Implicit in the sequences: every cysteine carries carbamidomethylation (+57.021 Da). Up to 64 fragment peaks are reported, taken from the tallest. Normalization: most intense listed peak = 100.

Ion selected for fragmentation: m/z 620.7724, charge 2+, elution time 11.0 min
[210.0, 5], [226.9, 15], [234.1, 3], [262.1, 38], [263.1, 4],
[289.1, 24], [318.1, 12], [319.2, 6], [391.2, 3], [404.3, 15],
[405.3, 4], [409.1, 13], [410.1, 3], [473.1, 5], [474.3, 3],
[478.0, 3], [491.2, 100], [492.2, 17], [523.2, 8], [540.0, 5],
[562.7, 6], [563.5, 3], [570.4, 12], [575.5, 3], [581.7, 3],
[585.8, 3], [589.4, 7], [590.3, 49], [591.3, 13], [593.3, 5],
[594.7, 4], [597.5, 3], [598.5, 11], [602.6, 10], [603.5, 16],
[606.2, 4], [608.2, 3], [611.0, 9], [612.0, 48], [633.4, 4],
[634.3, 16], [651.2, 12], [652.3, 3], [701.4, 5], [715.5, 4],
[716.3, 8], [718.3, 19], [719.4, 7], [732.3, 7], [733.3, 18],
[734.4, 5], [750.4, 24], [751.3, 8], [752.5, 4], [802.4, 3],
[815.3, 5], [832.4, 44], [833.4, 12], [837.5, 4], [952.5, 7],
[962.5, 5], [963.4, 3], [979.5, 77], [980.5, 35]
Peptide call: TCFNQVSDGGR 99%
Modified residues: only the fixed ones
Calculated mass: 1239.5302 Da
Explained intensity: 80%
Backbone bonds with an ion: 8 of 10
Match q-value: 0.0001
Source protein: Mitochondrial RNA binding complex 1 subunit domain-containing protein (Tb07.29K4.480, Q57VS6)
Observed mass: 1239.530 Da
Fragment assignments: 289.1 = y3+; 404.3 = y4+; 491.2 = y5+; 590.3 = y6+; 718.3 = y7+; 832.4 = y8+; 979.5 = y9+; 570.4 = y10++; 262.1 = b2+; 409.1 = b3+; 523.2 = b4+; 651.2 = b5+; 750.4 = b6+; 952.5 = b8+; 473.1 = y5-H2O+; 701.4 = y7-NH3+; 815.3 = y8-NH3+; 962.5 = y9-NH3+; 391.2 = b3-H2O+; 634.3 = b5-NH3+; 732.3 = b6-H2O+; 733.3 = b6-NH3+; 234.1 = a2+; 612.0 = precursor-H2O++; 405.3 = y4+ isotope; 410.1 = b3+ isotope; 492.2 = y5+ isotope; 591.3 = y6+ isotope; 652.3 = b5+ isotope; 719.4 = y7+ isotope; 734.4 = b6-NH3+ isotope; 751.3 = b6+ isotope; 833.4 = y8+ isotope; 963.4 = y9-NH3+ isotope; 980.5 = y9+ isotope

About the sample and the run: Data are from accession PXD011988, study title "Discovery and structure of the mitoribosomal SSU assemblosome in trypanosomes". The sample was taken from Trypanosoma brucei brucei TREU927. Recorded for this sample: strain: TREU927; material: affinity-purified mitoribosomal small subunit assembly intermediate. The sample was digested using trypsin. The peptides were measured on LTQ Orbitrap Elite. Low-resolution MS/MS; allow 0.5 m/z on fragment masses.